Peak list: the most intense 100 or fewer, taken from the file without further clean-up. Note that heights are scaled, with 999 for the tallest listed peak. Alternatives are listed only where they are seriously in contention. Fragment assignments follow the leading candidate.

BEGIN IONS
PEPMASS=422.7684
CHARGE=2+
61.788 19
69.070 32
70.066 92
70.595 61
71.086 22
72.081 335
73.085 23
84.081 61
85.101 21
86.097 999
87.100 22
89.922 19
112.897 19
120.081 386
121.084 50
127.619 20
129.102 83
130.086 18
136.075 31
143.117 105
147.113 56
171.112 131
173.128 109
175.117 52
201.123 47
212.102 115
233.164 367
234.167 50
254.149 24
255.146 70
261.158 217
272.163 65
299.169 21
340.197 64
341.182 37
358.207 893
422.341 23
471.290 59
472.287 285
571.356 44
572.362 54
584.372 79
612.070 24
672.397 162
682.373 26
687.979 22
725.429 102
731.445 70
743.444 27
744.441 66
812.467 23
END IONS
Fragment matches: 147.11 is y1 | 358.21 is y3 | 471.29 is y4 | 731.45 is y6 | 261.16 is b2 | 584.37 is b5 | 129.10 is y1-18 | 130.09 is y1-17 | 340.20 is y3-18 | 341.18 is y3-17 | 233.16 is a2 | 212.10 is int PN | 70.07 is imm P | 84.08 is imm K-17 | 86.10 is imm L/I | 120.08 is imm F | 87.10 is imm L/I isotope | 121.08 is imm F isotope | 234.17 is a2 isotope
Candidate: IFLIPNK [secure]
Chemical formula: C42H69N9O9
Calculated mass: 843.5218 Da
Mass error: +0.5 ppm
Cleavages seen: 6 of 6
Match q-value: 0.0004
Protein match: LysM domain-containing protein (SAMN05444388_103230, A0A1M5KVG6)
Protein's organism: Flavobacterium johnsoniae
Neutral mass: 843.522 Da

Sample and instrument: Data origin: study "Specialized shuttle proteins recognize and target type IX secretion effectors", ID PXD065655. Sample source (organism): Flavobacterium johnsoniae. Experimental condition: strain: CJ1827 (streptomycin-resistant derivative of ATCC 17061); material: cell lysate; medium: Casitone Yeast Extract (CYE); extract: anti-GFP co-immunoprecipitation after DSSO cross-linking. Digest: trypsin. Spectra were acquired on Q Exactive Plus. Processing: isotope clusters collapsed and converted to charge 1; other peaks left as measured.